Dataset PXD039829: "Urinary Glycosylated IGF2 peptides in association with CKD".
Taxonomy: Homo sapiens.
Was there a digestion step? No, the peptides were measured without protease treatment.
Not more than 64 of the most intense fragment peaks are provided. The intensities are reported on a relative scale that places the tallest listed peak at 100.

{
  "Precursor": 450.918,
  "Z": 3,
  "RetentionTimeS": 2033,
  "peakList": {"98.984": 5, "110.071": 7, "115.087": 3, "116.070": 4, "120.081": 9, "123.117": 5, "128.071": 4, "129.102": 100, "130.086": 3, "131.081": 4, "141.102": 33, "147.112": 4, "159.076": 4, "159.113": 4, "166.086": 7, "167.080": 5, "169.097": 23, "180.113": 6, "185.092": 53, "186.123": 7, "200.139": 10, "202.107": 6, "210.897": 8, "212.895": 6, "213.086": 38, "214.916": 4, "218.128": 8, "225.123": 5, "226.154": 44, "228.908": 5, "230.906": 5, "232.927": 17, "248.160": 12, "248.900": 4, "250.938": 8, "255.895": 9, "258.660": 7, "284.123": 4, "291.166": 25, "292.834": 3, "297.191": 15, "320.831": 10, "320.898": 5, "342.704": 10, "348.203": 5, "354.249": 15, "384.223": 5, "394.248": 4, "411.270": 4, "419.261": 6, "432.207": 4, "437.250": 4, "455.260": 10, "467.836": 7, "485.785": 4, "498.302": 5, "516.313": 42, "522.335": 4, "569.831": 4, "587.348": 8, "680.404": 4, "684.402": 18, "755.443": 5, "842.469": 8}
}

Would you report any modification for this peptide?
No, none.

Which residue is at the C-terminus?
Serine (S).

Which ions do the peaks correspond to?
a2 (185.092); b2 (213.086); y5^2+ (258.660); internal DPA (284.123); y3 (291.166); internal PAK (297.191); y7^2+ (342.704); internal PKK (354.249); internal PAKS (384.223); internal PKKG (411.270); y4 (419.261); internal PAKSA (455.260); y10^2+ (485.785); y5-H2O (498.302); y5 (516.313); internal PAPKK (522.335); y12^2+ (569.831); y6 (587.348); y7 (684.402); y8 (755.443); y9 (842.469)

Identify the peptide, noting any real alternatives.
PDPAKSAPAPKKGS 99%

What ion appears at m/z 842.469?
The m/z 842.469 peak is y9, meaning the last 9 residues (SAPAPKKGS), charge 1+.

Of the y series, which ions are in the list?
y3, y4, y5, y6, y7, y8, y9, y10 and y12.

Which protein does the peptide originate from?
Histone H2B type 1-H (H2BC9, Q93079), residues 2 to 15; it is shared, with other genes numbering 2.